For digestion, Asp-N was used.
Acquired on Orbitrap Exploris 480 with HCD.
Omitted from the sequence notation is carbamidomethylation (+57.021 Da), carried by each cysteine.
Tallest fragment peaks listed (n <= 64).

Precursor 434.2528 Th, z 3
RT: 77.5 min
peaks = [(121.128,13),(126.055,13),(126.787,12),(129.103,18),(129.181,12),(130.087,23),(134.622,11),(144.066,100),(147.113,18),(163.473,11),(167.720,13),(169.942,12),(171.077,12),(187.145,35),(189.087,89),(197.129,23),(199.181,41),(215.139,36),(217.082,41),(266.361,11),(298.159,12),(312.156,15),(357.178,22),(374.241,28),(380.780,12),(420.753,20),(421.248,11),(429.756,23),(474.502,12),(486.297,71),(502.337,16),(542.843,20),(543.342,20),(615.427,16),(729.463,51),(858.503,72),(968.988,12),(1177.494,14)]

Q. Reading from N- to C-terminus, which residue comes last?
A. K (lysine).

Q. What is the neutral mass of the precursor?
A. 1299.737 Da, obtained as 3 × (m/z − 1.00728).

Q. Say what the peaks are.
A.
ion	m/z
y1 +K	147.113
y3 +NI	374.241
y4 +K	502.337
y5 +L	615.427
y6 +N	729.463
y7 +E	858.503
y7^2	429.756
y8^2 +L	486.297
y9^2 +I	542.843
b2 +DT	217.082
y1-H2O	129.103
y1-NH3	130.087
y7-H2O^2	420.753
y7-NH3^2	421.248
b3-H2O	312.156
a2	189.087
internal-TI-CO	187.145
internal-TI-H2O	197.129
internal-TI	215.139
internal-LEN	357.178
y9^2 M+1	543.342

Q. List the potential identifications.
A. DTILENLKNIK
How sure: 99%
Close rivals: none

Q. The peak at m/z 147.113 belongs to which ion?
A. The peak at m/z 147.113 comes from y1, that is, the last residue (K), charge 1+.